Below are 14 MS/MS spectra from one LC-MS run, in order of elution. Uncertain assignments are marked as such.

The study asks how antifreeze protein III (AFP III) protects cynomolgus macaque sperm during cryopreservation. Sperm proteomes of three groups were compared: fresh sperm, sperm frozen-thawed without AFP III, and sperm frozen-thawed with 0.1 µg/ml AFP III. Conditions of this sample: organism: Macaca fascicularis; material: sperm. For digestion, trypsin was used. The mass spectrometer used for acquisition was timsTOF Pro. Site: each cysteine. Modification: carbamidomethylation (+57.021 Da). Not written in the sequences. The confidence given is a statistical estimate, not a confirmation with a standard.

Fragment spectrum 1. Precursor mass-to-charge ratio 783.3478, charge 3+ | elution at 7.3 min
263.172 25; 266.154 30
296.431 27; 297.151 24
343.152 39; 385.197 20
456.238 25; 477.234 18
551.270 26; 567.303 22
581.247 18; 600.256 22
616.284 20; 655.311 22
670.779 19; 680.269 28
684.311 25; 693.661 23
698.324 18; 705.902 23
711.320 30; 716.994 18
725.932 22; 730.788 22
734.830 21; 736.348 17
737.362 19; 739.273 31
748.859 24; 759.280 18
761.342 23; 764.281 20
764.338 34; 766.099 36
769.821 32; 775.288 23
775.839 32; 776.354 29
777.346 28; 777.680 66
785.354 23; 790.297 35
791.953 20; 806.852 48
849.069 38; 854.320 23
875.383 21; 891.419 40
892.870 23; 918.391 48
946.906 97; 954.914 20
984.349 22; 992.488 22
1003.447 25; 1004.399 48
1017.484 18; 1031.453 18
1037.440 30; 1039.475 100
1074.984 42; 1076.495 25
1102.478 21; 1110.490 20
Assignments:
891.419  y7
918.391  y16²⁺
946.906  y17²⁺ +G
1003.447  y18²⁺ +L
343.152  b4
456.238  b5 +L
616.284  y5-H2O
551.270  y9-H2O²⁺
776.354  b9-H2O
670.779  b14-H2O²⁺
777.346  precursor-H2O³⁺
777.680  precursor-NH3³⁺
Sequence: EAAALGSHGSCSTEVEKETQEK
Reliability: 0.60

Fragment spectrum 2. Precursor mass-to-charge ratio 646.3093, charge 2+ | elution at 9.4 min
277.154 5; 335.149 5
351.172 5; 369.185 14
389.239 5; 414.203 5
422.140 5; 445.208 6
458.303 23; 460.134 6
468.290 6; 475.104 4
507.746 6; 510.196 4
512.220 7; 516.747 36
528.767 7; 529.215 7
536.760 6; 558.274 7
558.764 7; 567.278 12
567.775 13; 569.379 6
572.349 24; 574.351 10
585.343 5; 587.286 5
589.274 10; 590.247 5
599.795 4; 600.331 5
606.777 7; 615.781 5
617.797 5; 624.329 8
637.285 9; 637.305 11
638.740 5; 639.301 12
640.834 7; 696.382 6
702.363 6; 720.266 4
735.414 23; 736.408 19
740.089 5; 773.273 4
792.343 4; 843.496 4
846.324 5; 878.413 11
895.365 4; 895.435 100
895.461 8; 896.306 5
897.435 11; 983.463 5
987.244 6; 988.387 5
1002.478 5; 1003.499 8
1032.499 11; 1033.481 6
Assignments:
458.303  y4
572.349  y5 +N
735.414  y6 +Y
895.435  y7 +C
1032.499  y8 +H
516.747  y8²⁺
567.278  y9²⁺ +T
617.797  y10²⁺ +T
720.266  b6
878.413  y7-NH3
558.274  y9-H2O²⁺
558.764  y9-NH3²⁺
637.305  precursor-H2O²⁺
567.775  y9²⁺+i
Sequence: GTTHCYNGLLR
Reliability: 0.99
Precursor error: -7.6 ppm | Intensity explained: 47% | Bonds covered: 7 of 10

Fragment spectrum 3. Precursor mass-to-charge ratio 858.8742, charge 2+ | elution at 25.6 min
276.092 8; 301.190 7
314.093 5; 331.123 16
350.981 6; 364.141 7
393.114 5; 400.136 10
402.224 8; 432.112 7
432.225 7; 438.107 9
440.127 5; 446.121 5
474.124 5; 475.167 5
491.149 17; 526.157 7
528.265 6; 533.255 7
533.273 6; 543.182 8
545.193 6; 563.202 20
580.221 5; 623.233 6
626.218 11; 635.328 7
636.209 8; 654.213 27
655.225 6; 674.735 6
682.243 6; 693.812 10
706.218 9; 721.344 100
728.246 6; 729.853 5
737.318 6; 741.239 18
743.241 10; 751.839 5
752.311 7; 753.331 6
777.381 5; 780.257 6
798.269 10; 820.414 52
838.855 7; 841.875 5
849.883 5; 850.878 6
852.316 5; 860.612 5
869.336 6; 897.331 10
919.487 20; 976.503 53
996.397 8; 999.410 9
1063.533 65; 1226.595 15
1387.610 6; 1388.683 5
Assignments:
301.190  y3 +GPK
432.225  y4 +M
533.273  y5 +T
721.344  y7 +ST
820.414  y8 +V
919.487  y9 +V
976.503  y10 +G
1063.533  y11 +S
1226.595  y12 +Y
693.812  y13²⁺ +C
331.123  b3 +SQD
491.149  b4 +C
654.213  b5 +Y
741.239  b6 +S
798.269  b7 +G
897.331  b8 +V
996.397  b9 +V
314.093  b3-NH3
474.124  b4-NH3
636.209  b5-H2O
780.257  b7-H2O
626.218  a5
869.336  a8
849.883  precursor-H2O²⁺
526.157  DCYS internal
Sequence: SQDCYSGVVSTTMGPK
Reliability: 0.99
Precursor error: -9.1 ppm | Intensity explained: 65% | Bonds covered: 10 of 15

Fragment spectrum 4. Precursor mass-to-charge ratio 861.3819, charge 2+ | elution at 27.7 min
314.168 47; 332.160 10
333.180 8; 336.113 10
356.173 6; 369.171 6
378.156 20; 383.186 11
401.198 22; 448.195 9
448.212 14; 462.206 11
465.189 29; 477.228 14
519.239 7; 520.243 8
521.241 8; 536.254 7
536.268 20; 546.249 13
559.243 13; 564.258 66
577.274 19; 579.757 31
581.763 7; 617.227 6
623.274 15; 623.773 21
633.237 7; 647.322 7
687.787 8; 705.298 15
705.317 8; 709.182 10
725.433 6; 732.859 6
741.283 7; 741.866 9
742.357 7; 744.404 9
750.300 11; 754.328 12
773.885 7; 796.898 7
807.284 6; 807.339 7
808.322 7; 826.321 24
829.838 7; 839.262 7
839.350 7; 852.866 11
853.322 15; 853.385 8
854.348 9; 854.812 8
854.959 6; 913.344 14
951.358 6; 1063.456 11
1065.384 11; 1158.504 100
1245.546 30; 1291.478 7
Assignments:
448.212  y3 +DWK
647.322  y5 +AQ
1158.504  y10
579.757  y10²⁺
1245.546  y11 +S
623.274  y11²⁺
754.328  y13²⁺ +VY
314.168  b3 +VDV
477.228  b4 +Y
564.258  b5 +S
559.243  y4-NH3
546.249  b5-H2O
536.268  a5
852.866  precursor-NH3²⁺
623.773  y11²⁺+i
Sequence: VDVYSPGDNQAQDWK
Reliability: 0.90
Precursor error: -11.6 ppm | Intensity explained: 46% | Bonds covered: 6 of 14

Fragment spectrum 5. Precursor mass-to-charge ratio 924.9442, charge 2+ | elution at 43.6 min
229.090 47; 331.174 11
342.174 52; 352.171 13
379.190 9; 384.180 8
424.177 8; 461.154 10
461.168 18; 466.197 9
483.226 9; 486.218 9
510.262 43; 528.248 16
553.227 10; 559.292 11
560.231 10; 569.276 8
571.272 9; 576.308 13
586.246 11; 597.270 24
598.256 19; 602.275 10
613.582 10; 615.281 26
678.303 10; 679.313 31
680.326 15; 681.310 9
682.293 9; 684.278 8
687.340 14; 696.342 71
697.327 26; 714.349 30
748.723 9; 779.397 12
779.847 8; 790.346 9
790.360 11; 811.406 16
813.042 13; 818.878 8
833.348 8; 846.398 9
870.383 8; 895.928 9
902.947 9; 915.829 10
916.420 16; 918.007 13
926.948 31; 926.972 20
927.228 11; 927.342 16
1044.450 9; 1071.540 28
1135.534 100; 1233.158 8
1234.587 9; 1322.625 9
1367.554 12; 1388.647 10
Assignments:
576.308  y5
1135.534  y10
1234.587  y11 +V
229.090  b2 +NN
342.174  b3 +I
528.248  b4 +W
615.281  b5 +S
714.349  b6 +V
811.406  b7 +P
559.292  y5-NH3
597.270  b5-H2O
598.256  b5-NH3
696.342  b6-H2O
697.327  b6-NH3
916.420  precursor-NH3²⁺
461.168  PM[Oxidation]SE internal
560.231  PM[Oxidation]SEV internal
Sequence: NNIWSVPM[Oxidation]SEVSQVSR
Reliability: 0.90
Precursor error: -5.3 ppm | Intensity explained: 47% | Bonds covered: 7 of 15

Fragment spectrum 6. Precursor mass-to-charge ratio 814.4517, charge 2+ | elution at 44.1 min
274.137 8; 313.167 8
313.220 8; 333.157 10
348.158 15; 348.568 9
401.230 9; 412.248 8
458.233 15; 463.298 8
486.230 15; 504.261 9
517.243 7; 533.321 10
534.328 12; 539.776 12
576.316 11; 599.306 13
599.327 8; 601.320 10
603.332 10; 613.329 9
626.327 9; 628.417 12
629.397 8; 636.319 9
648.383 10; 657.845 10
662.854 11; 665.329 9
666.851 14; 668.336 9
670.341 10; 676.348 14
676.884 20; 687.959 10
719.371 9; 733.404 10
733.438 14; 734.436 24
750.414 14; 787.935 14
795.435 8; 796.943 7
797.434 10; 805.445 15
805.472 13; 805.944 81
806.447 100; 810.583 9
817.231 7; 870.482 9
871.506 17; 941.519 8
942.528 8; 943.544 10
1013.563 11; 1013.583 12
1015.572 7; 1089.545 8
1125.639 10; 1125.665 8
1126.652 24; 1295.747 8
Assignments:
533.321  y5
733.438  y7 +SI
870.482  y8 +H
941.519  y9 +A
1125.665  y11 +LA
1295.747  y13 +GI
648.383  y13²⁺
676.884  y14²⁺ +G
750.414  y15²⁺ +F
333.157  b3 +QFG
629.397  y6-NH3
486.230  b5-NH3
599.327  b6-NH3
670.341  b7-NH3
539.776  b11-NH3²⁺
676.348  b14-NH3²⁺
805.445  precursor-H2O²⁺
805.944  precursor-NH3²⁺
274.137  ATT internal
806.447  precursor-NH3²⁺+i
942.528  y9+i
Sequence: QFGGILAAHSIATTLK
Reliability: 0.90
Precursor error: -12.6 ppm | Intensity explained: 46% | Bonds covered: 8 of 15

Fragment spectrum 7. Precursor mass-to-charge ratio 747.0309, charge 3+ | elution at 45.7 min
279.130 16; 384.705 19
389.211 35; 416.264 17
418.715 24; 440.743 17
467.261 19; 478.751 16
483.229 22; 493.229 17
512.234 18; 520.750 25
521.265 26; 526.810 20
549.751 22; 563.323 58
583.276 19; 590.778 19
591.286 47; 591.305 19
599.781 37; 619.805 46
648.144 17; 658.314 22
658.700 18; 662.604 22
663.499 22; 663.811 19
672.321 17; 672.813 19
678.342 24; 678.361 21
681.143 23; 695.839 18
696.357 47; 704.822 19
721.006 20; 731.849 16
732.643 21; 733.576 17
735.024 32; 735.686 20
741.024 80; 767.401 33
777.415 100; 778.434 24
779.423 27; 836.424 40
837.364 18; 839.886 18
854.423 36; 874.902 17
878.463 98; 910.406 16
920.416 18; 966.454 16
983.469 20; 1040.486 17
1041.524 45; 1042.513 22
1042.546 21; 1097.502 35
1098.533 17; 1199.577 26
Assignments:
563.323  y4
678.342  y5 +D
777.415  y6 +V
389.211  y6²⁺
878.463  y7 +T
1041.524  y8 +Y
521.265  y8²⁺
1199.577  y10 +GT
696.357  b6
767.401  b7 +A
854.423  b8 +S
983.469  b9 +E
1040.486  b10 +G
520.750  b10²⁺
1097.502  b11 +G
599.781  b12²⁺ +T
591.286  y10-H2O²⁺
619.805  y11-H2O²⁺
836.424  b8-H2O
418.715  b8-H2O²⁺
966.454  b9-NH3
483.229  b9-H2O²⁺
512.234  b10-NH3²⁺
590.778  b12-H2O²⁺
741.024  precursor-H2O³⁺
Sequence: ERPELAASEGGTYTVDFLQR
Reliability: 0.99
Precursor error: -9.3 ppm | Intensity explained: 56% | Bonds covered: 11 of 19

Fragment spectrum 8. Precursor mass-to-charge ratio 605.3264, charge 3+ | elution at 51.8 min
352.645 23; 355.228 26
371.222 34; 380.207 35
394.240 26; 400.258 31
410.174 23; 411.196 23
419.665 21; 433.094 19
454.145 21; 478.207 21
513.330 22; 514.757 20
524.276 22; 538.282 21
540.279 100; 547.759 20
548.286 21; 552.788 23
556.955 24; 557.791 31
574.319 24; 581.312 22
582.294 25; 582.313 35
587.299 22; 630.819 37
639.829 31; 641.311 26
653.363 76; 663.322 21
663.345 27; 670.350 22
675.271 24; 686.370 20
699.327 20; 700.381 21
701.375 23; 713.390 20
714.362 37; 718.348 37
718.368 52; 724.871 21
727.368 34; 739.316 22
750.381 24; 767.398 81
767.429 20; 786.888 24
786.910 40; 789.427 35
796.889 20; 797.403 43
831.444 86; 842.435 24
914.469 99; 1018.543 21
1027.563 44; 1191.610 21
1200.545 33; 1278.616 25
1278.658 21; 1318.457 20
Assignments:
540.279  y4
653.363  y5 +I
767.429  y6 +N
914.469  y7 +F
1027.563  y8 +L
557.791  y9²⁺ +S
786.910  y13²⁺
371.222  b3 +LKE
587.299  b5 +ES
700.381  b6 +L
524.276  b9²⁺ +SLF
581.312  b10²⁺ +N
410.174  y3-NH3
750.381  y6-NH3
713.390  y12-H2O²⁺
842.435  y14-NH3²⁺
Sequence: LKEESLSLFNILHDR
Reliability: 0.99
Precursor error: -8.8 ppm | Intensity explained: 31% | Bonds covered: 9 of 14

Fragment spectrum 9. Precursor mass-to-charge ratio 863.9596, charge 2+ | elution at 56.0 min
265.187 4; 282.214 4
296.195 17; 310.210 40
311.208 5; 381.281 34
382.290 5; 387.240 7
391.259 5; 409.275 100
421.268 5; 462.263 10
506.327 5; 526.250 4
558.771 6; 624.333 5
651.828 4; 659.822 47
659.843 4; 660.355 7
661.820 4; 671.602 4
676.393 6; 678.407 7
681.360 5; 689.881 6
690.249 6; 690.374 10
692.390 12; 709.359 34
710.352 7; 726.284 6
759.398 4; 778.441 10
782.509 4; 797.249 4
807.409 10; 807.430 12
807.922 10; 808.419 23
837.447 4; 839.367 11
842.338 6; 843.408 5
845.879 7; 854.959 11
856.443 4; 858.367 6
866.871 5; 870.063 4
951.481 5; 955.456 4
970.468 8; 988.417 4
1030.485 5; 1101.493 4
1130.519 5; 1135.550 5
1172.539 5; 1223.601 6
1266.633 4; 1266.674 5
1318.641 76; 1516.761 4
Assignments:
462.263  y4
676.393  y6 +TI
1318.641  y12
659.822  y12²⁺
709.359  y13²⁺ +V
1516.761  y14 +V
807.430  y15²⁺ +P
310.210  b3 +LPV
409.275  b4 +V
506.327  b5 +P
692.390  b7 +GE
391.259  b4-H2O
282.214  a3
381.281  a4
854.959  precursor-H2O²⁺
296.195  PVV internal
Sequence: LPVVPGEEETTILMAK
Reliability: 0.90
Precursor error: -10.2 ppm | Intensity explained: 59% | Bonds covered: 8 of 15

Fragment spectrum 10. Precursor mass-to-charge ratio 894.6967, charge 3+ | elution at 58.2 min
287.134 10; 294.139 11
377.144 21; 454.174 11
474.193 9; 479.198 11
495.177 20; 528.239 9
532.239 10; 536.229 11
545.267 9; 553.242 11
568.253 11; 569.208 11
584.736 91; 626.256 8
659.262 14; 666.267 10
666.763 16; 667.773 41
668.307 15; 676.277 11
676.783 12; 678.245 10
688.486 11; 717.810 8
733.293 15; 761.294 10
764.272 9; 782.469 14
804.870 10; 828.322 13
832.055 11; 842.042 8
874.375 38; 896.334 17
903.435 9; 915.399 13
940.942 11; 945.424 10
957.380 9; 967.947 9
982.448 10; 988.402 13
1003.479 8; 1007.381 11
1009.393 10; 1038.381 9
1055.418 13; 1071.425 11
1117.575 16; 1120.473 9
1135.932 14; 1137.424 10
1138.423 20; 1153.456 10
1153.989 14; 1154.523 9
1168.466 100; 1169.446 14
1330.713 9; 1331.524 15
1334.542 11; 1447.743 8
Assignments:
454.174  y3 +CM[Oxidation]K
668.307  y5 +TL
828.322  y6 +C
957.380  y7 +E
479.198  y7²⁺
1071.425  y8 +N
1168.466  y9 +P
584.736  y9²⁺
1331.524  y10 +Y
666.267  y10²⁺
1055.418  y17²⁺
1153.456  y19²⁺ +PV
377.144  b3 +DFN
474.193  b4 +P
733.293  b6 +VC
1137.424  b10
1334.542  b12-NH3
666.763  y10²⁺+i
Sequence: DFNPVCGTDMITYPNECTLCM[Oxidation]K
Reliability: 0.99
Precursor error: -9.6 ppm | Intensity explained: 41% | Bonds covered: 12 of 21

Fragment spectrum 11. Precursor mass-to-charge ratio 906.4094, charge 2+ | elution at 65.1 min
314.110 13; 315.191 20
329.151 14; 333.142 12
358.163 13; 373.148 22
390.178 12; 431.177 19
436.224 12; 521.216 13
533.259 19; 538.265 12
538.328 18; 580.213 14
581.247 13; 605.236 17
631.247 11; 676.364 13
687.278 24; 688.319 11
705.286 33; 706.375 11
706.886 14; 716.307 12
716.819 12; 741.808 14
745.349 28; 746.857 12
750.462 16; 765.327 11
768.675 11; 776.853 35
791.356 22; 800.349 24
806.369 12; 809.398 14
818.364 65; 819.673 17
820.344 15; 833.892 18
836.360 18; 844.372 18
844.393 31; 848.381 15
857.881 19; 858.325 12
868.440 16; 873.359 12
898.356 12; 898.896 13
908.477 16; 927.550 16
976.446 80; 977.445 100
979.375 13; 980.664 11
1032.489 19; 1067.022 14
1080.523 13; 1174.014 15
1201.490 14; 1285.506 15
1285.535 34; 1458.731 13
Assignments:
390.178  y3 +WAN
976.446  y9
1032.489  b11
373.148  y3-NH3
705.286  b8-H2O
818.364  b9-H2O
Sequence: SGMTTGSTLPVEGGFWAN
Reliability: 0.60

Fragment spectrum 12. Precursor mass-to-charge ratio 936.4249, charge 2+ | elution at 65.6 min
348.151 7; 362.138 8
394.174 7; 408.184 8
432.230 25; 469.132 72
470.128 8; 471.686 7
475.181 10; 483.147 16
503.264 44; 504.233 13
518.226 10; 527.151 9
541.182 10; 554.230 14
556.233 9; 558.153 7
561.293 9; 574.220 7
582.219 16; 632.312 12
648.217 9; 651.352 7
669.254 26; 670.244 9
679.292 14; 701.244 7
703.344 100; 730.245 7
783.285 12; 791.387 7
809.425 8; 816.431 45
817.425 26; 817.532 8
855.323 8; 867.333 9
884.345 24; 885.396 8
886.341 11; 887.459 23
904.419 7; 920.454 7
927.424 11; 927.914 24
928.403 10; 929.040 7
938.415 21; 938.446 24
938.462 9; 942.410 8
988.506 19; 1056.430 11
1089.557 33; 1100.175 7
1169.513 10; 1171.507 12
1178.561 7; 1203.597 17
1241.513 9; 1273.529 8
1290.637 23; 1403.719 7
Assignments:
503.264  y4
703.344  y6 +EA
816.431  y7 +L
556.233  b4
927.424  b7 +NEK
Sequence: HRDM[Oxidation]NEKELEAQEAR
Reliability: 0.90
Precursor error: -12.8 ppm | Intensity explained: 21% | Bonds covered: 5 of 14

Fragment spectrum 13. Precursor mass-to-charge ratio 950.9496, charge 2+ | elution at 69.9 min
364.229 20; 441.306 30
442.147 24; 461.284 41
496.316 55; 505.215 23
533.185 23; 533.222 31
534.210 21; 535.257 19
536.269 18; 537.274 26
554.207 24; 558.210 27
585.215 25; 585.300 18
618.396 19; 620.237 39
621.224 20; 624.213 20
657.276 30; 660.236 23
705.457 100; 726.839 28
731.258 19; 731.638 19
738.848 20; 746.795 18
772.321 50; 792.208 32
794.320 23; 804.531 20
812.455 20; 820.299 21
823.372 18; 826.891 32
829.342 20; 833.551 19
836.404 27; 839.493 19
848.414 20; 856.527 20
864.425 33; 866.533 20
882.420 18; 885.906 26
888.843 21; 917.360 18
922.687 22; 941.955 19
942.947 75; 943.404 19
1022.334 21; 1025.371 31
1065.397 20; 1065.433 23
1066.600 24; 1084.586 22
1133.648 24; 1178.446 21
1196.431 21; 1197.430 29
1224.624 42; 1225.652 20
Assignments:
705.457  y6
1224.624  y10
533.222  b5
620.237  b6 +S
1065.433  b10
1196.431  b11 +M
772.321  b14²⁺ +PLH
826.891  y15-H2O²⁺
660.236  b7-NH3
1178.446  b11-H2O
941.955  precursor-H2O²⁺
1197.430  b11+i
Sequence: TESNTSGMEQMPLHILL
Reliability: 0.90
Precursor error: -11.8 ppm | Intensity explained: 25% | Bonds covered: 6 of 16

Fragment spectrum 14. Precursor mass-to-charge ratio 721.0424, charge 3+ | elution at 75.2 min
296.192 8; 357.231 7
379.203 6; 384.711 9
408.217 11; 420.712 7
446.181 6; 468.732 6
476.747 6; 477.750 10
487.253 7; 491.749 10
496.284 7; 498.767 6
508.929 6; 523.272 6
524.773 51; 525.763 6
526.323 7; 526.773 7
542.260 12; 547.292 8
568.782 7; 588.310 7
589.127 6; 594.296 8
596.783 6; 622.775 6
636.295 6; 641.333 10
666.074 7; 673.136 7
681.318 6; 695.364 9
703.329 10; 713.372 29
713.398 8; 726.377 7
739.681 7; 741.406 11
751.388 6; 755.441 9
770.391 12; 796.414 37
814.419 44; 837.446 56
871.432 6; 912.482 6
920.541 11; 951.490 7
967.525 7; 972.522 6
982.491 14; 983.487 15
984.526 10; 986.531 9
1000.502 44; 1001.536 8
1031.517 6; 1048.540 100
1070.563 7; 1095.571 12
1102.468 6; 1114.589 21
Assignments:
379.203  y3 +MTK
542.260  y4 +Y
641.333  y5 +V
837.446  y7 +PV
951.490  y8 +N
1048.540  y9 +P
524.773  y9²⁺
713.372  b7
814.419  b8 +T
1000.502  b9 +W
1031.517  y9-NH3
695.364  b7-H2O
796.414  b8-H2O
982.491  b9-H2O
1095.571  b10-H2O
296.192  PVV internal
983.487  b9-H2O+i
Sequence: TPVLSSQTWLPNPVVYMTK
Reliability: 0.99
Precursor error: -10.9 ppm | Intensity explained: 56% | Bonds covered: 9 of 18